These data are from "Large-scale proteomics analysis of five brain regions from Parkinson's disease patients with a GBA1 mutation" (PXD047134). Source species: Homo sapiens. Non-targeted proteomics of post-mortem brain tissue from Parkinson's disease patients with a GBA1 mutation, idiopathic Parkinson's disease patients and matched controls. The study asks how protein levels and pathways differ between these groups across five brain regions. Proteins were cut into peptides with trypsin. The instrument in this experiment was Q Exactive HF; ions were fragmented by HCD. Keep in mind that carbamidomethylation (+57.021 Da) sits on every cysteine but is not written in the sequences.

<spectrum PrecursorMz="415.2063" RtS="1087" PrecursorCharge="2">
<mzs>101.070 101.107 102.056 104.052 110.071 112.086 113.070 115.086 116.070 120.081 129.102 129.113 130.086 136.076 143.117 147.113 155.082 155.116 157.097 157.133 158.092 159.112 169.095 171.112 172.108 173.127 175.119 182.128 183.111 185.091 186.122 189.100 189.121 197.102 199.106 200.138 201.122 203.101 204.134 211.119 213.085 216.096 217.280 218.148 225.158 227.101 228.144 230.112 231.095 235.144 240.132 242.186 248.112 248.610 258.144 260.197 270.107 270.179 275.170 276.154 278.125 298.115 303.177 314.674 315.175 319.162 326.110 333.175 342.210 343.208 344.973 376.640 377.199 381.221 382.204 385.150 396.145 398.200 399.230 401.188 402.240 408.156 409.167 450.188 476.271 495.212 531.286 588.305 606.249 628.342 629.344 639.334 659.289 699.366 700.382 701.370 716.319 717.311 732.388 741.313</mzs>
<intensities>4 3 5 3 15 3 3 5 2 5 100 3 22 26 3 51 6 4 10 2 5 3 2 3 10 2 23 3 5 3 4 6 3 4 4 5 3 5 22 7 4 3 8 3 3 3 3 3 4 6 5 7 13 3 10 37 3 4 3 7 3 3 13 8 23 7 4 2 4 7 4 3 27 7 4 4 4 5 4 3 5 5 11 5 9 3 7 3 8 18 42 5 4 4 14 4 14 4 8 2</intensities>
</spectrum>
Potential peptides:
1. LGGGPDDAK	90%
Modified residues: none | Formula: C34H56N10O14 | Calculated monoisotopic mass: 828.3977 Da | Error: +0.4 ppm | Explained intensity: 26% | Bond coverage: 6 of 8 | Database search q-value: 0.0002 | From protein: RAC-gamma serine/threonine-protein kinase (AKT3, Q9Y243) | Neutral mass: 828.398 Da | Stretches of unproven order: G3-P5
Assignments:
147.113,y1 +K
218.148,y2 +A
333.175,y3 +D
659.289,y7
716.319,y8 +G
171.112,b2 +LG
382.204,b5 +GGP
129.102,y1-H2O
130.086,y1-NH3
201.122,y2-NH3
216.096,y4-NH3(2+)
143.117,a2
200.138,a3
101.107,imm K